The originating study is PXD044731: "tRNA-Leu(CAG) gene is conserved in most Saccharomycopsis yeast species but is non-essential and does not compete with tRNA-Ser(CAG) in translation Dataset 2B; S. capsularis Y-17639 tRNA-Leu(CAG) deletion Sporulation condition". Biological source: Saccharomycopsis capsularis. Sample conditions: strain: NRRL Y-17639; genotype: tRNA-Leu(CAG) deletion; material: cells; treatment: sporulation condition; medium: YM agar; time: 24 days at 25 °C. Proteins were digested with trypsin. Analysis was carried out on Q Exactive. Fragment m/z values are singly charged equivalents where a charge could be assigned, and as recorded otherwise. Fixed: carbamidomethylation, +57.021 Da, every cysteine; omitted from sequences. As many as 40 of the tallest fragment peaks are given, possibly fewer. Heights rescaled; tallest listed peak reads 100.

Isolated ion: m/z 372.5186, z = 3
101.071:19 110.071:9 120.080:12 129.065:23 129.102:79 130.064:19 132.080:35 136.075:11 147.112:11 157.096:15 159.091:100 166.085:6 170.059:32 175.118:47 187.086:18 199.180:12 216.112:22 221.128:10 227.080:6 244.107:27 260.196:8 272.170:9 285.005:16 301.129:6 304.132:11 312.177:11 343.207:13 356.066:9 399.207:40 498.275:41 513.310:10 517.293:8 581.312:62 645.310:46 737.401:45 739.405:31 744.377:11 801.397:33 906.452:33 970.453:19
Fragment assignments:
m/z 101.071: a2
m/z 110.071: Imm-H
m/z 129.065: b2
m/z 129.102: internal GV-CO
m/z 157.096: internal GV
m/z 159.091: Imm-W
m/z 175.118: y1
m/z 216.112: internal GW-CO
m/z 244.107: internal GW
m/z 301.129: internal GWG
m/z 304.132: internal GVM[+15.9949]
m/z 312.177: y2
m/z 399.207: y3
m/z 498.275: y4
m/z 581.312: y5-CH4SO
m/z 645.310: y5
m/z 737.401: y7-CH4SO
m/z 744.377: y6
m/z 801.397: y7
m/z 970.453: y8-NH3
Peptide call: AGWGVM[+15.9949]VSHR
P(correct): 0.99
Competing matches: none found
Chemical formula: C48H74N16O13S
Matched intensity: 68%
Bonds covered: 8 of 9